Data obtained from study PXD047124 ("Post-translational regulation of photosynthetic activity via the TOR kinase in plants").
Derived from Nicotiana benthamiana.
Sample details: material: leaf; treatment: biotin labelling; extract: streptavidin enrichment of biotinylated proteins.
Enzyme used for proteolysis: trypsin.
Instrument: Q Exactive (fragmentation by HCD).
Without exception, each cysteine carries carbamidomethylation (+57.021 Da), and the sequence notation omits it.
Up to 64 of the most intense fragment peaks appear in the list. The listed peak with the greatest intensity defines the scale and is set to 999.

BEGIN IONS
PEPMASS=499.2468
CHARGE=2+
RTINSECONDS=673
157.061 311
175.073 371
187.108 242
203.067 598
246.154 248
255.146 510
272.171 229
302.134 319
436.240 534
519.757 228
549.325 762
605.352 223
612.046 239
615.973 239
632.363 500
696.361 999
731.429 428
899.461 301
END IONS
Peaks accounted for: y4 (436.240) | y5 +I (549.325) | y6 +M[Oxidation] (696.361) | b2 +SD (203.067) | b3 +V (302.134) | y6-CH4SO (632.363) | y7-CH4SO (731.429) | a2 (175.073)
Possible peptides:
1. SDVM[Oxidation]ITSTK - 99%
Precursor mass error: -0.7 ppm; Share of listed intensity explained: 62%; Cleavages seen: 4 of 8; Observed mass: 996.479 Da; Residues the ladder does not order: S1-D2, T6-K9